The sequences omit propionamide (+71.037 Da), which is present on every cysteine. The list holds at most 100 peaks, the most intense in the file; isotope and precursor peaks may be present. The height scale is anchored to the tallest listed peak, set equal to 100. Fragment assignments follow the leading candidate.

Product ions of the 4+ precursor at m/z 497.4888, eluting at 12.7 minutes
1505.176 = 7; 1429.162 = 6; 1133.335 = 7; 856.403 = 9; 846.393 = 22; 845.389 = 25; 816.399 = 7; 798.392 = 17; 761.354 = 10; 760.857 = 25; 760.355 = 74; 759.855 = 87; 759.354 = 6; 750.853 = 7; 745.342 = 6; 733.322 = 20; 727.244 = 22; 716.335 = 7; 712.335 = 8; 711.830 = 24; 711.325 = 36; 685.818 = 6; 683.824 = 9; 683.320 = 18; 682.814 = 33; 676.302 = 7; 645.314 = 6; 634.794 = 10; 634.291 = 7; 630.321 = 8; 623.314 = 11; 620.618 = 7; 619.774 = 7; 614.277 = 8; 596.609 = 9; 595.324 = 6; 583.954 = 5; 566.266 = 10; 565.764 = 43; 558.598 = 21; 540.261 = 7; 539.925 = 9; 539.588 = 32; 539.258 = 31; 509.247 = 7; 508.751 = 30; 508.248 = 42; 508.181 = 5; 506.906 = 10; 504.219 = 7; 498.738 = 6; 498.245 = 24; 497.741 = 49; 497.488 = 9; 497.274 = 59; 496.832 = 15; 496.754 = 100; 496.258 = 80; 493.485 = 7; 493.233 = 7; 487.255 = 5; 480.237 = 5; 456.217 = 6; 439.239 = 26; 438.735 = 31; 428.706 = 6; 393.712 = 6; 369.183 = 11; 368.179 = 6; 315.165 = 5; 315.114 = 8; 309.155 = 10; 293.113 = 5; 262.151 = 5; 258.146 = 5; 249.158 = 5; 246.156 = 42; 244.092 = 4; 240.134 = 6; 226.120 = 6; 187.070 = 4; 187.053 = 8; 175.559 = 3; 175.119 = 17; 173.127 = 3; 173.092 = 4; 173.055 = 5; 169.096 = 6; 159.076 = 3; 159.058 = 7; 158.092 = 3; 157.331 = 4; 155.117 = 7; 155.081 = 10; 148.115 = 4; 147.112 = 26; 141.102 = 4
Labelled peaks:
175.119  y1
246.156  y2
630.321  y6
393.712  y7++
508.248  y10++
565.764  y11++
634.291  y12++
682.814  y13++
711.325  y14++
759.855  y15++
506.906  y15+++
539.258  y16+++
596.609  y18+++
315.165  b3
623.314  b7
158.092  y1-NH3
750.853  y15-H2O++
226.120  b5-H2O++
493.233  precursor-NH3++++
497.488  precursor++++
155.081  internal-GP
159.076  internal-SA
173.055  internal-DG
187.070  internal-AD
244.092  internal-ADG
309.155  internal-GPPG
456.217  internal-DRPS
504.219  internal-PGPHD
493.485  precursor-NH3++++ isotope
508.751  y10++ isotope
539.588  y16+++ isotope
539.925  y16+++ 2nd isotope
540.261  y16+++ 3rd isotope
566.266  y11++ isotope
634.794  y12++ isotope
683.320  y13++ isotope
683.824  y13++ 2nd isotope
711.830  y14++ isotope
712.335  y14++ 2nd isotope
760.355  y15++ isotope
760.857  y15++ 2nd isotope
761.354  y15++ 3rd isotope
Best candidate: KADGPPGPHDGGDRPSAEAR
Estimated confidence: 99%
Formula: C81H127N29O30
Mass error: -2.1 ppm
Intensity explained: 49%
Bonds covered: 13 of 19
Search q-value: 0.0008
From protein: TBC1 domain family member 10B (TBC1D10B, Q4KMP7)
Observed mass: 1985.926 Da
Order not shown by the fragments: K1-A2, G11-D13, P15-E18

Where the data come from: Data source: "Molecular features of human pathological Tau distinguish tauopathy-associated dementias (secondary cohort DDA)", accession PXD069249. Sample source (organism): Homo sapiens. Conditions of this sample: material: brain tissue, Brodmann area 39; extract: sarkosyl-insoluble fraction; clinical group: corticobasal degeneration. The sample was digested using trypsin. Acquired on Q Exactive HF with HCD.